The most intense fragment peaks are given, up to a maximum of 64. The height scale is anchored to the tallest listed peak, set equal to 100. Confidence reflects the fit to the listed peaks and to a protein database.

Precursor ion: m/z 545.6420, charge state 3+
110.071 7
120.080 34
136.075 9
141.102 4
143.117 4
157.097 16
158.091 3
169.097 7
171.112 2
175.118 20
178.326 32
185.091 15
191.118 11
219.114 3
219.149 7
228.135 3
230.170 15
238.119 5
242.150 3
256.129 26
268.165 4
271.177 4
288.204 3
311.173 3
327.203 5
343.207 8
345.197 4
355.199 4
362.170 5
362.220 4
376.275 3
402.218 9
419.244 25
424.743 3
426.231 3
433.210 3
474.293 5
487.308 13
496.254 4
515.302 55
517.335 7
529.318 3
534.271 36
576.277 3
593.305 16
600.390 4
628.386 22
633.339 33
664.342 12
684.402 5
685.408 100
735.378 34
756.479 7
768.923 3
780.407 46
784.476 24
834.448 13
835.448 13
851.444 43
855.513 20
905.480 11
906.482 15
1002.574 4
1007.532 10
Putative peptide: [+229.1629]-DGLIGVAFVDMLR - very strong
Molecular formula: C71[13C]4H124N17[15N]O20S; Intensity explained: 66%; Bond coverage: 12 of 12; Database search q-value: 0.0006; Protein match: ATP-citrate synthase (ACLY, P53396); Protein positions: 1026-1038; Peptide ends: one end was not made by the enzyme; Residues the ladder does not order: none
Peak labels: b5 at 685.408, b3 at 515.302, y6 at 780.407, y7 at 851.444, y4 at 534.271, imm(F) at 120.080, y5 at 633.339, y3 at 419.244, b6 at 784.476, b4 at 628.386, b7 at 855.513, y1 at 175.118, int. GV at 157.097, cleaved tag at 230.170, a3 at 487.308, int. AF-CO at 191.118, y9 at 1007.532, b2 at 402.218, a6 at 756.479, int. FVD at 362.170, a4 at 600.390, y2-NH3 at 271.177, b1 at 345.197, int. GL-CO at 143.117, b8 at 1002.574, y2 at 288.204, int. AFVD at 433.210, int. GVA at 228.135, int. AF at 219.114, y1-NH3 at 158.091, int. GL at 171.112

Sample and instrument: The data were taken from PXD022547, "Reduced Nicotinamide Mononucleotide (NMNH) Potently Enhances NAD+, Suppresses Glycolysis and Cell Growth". Organism(s): Homo sapiens. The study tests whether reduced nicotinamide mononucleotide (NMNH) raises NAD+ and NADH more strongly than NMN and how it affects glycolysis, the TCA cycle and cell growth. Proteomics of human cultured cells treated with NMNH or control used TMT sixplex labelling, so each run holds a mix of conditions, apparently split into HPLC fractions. Sample details: material: cultured cells. For digestion, trypsin was used. Peptides were fragmented with HCD and the spectra were recorded on Orbitrap Fusion Lumos.